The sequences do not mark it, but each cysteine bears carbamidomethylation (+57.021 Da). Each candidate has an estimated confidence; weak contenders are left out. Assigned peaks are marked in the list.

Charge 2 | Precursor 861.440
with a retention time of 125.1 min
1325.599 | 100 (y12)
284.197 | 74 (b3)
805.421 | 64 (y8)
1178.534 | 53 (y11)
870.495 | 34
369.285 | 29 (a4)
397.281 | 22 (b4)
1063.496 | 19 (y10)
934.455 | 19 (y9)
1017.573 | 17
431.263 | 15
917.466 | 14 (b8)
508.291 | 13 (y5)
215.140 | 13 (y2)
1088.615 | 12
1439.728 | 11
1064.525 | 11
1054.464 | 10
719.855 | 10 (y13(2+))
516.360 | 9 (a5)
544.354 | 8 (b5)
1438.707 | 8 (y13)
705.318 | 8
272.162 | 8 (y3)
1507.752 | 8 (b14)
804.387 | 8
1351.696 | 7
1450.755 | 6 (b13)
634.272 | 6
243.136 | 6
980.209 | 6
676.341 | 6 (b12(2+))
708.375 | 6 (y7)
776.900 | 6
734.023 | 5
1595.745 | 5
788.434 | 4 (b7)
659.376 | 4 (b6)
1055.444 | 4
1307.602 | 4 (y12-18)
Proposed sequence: LGLIFDEEPAEHVGPV (prob. 99%)
Mods: none | Chemical formula: C79H120N18O25 | Monoisotopic mass: 1720.8672 Da | Share of listed intensity explained: 75% | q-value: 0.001 | From protein: Protein YRO2 (YRO2, P38079) | Protein positions: 268-283 | Species: Saccharomyces cerevisiae | Neutral mass: 1720.865 Da | Residues the ladder does not order: L1-L3, A10-E11, P15-V16

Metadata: The analysed material came from Saccharomyces cerevisiae. Proteins were cut into peptides with trypsin. These are HCD spectra acquired on LTQ Orbitrap Elite.